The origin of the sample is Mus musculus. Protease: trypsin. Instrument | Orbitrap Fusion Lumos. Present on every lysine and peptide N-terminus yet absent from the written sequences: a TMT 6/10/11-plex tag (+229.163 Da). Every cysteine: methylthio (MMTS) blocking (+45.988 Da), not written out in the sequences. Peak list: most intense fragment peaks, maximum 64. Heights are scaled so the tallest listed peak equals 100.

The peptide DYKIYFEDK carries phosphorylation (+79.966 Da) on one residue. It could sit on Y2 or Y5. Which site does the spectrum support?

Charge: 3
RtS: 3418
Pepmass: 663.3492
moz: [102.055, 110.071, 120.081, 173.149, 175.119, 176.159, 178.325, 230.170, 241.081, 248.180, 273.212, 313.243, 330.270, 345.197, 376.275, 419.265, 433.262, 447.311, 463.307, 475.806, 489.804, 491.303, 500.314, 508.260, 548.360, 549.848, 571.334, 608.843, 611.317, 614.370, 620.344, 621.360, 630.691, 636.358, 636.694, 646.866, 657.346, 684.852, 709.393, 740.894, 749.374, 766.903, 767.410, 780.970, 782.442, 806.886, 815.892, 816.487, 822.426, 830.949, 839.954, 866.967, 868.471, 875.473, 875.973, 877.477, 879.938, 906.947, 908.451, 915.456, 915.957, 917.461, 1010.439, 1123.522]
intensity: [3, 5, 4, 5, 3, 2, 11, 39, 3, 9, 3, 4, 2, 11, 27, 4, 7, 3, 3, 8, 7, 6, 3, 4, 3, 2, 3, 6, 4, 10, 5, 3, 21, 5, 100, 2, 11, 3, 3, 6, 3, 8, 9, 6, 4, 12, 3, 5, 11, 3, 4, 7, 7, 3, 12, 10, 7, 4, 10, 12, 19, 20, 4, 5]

DYKIY[Phospho]FEDK, with Y5 as the site. b3++ at 433.262, b4++ at 489.804 and y7++ at 740.894 can be explained by Y5 but not by Y2.

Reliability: 0.99
Peak identities:
  102.055 imm(E)
  120.081 imm(F)
  230.170 tag ion
  345.197 b1
  376.275 y1
  433.262 b3++
  489.804 b4++
  491.303 y2
  508.260 b2
  611.317 b5++
  620.344 y3
  630.691 precursor-H3PO4+++
  657.346 precursor-H2O+++
  684.852 b6++
  740.894 y7++
  749.374 b7++
  767.410 y4
  806.886 b8++
  822.426 y8++
  1010.439 y5
  1123.522 y6